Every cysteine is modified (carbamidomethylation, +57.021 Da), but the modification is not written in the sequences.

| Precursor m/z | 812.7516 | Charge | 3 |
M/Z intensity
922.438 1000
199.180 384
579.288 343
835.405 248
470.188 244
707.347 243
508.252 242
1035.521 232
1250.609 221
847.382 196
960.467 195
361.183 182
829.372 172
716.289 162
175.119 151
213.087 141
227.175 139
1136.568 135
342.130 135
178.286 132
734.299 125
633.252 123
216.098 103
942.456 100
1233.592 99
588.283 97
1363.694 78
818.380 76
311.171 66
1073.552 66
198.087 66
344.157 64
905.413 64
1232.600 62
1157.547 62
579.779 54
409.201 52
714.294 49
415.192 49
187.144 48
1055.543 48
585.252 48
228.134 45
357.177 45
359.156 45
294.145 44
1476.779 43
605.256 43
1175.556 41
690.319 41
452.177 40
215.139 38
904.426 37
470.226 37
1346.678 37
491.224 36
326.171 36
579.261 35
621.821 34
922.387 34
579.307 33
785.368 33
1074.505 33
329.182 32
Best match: LLPDEQYTLLNTLSQQAFGER 99%
Modified residues: none
Precursor error: -0.1 ppm
Matched intensity: 80%
Bonds covered: 13 of 20
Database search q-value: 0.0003
Neutral mass: 2435.233 Da
Residues the ladder does not order: P3-T8, G19-E20
Labelled peaks: y1 +R (175.119) | y3 +GE (361.183) | y4 +F (508.252) | y5 +A (579.288) | y6 +Q (707.347) | y7 +Q (835.405) | y8 +S (922.438) | y9 +L (1035.521) | y10 +T (1136.568) | y11 +N (1250.609) | y12 +L (1363.694) | y13 +L (1476.779) | b2 +LL (227.175) | b8 (960.467) | b9 +L (1073.552) | y3-NH3 (344.157) | y4-NH3 (491.224) | y6-NH3 (690.319) | y7-NH3 (818.380) | y7-H2O++ (409.201) | y8-H2O (904.426) | y8-NH3 (905.413) | y11-H2O (1232.600) | y11-NH3 (1233.592) | y12-NH3 (1346.678) | b8-H2O (942.456) | b9-H2O (1055.543) | a2 (199.180) | int(TL-CO) (187.144) | int(NT-H2O) (198.087) | int(PD) (213.087) | int(TL) (215.139) | int(NT) (216.098) | int(LN) (228.134) | int(LNT-H2O) (311.171) | int(LPD) (326.171) | int(LNT) (329.182) | int(PDE) (342.130) | int(SQQA) (415.192) | int(PDEQ) (470.188) | int(PDEQY) (633.252) | int(PDEQYT) (734.299)

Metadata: Material from Escherichia coli was analysed. The study develops and validates false-discovery-rate estimation for protein-protein interactions identified by crosslinking mass spectrometry in E. coli. In this dataset, complexes affinity-purified from E. coli K12 strains with endogenously SPA-tagged RpoB, NusG or YacL were crosslinked with the photoactivatable crosslinker sulfo-SDA. Crosslinked peptides were separated by size exclusion and acquired per fraction in duplicate injections to map the binding site of YacL on RNA polymerase. Protease for the digest: trypsin. The peptides were measured on Orbitrap Fusion Lumos.